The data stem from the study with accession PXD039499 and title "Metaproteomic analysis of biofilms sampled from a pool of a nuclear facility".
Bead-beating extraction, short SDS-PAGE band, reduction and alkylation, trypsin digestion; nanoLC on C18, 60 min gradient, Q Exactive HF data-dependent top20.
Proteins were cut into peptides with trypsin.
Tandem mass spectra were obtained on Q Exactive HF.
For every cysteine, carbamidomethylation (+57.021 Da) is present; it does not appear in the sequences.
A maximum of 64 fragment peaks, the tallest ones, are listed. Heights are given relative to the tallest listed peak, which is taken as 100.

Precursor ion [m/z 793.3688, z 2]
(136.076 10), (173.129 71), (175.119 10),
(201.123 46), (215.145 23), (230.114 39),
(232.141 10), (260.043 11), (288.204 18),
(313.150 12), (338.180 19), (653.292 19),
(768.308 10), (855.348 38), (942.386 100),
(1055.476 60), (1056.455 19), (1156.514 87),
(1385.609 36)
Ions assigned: 175.119 is y1+ +R, 232.141 is y2+ +G, 653.292 is y5+ +EYE, 768.308 is y6+ +D, 855.348 is y7+ +S, 942.386 is y8+ +S, 1055.476 is y9+ +L, 1156.514 is y10+ +T, 1385.609 is y12+ +TQ, 201.123 is b2+ +TV, 173.129 is a2+, 230.114 is internal-TQ, 136.076 is Imm-Y
Ranked matches:
* TVTQTLSSDEYEGR (99%)
PTMs: none
Calculated monoisotopic mass: 1584.7267 Da
Precursor error: -2.3 ppm
Share of listed intensity explained: 84%
Bond coverage: 9 of 13
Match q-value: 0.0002
Precursor neutral mass: 1584.723 Da
Stretches of unproven order: T1-V2, T3-Q4, E10-E12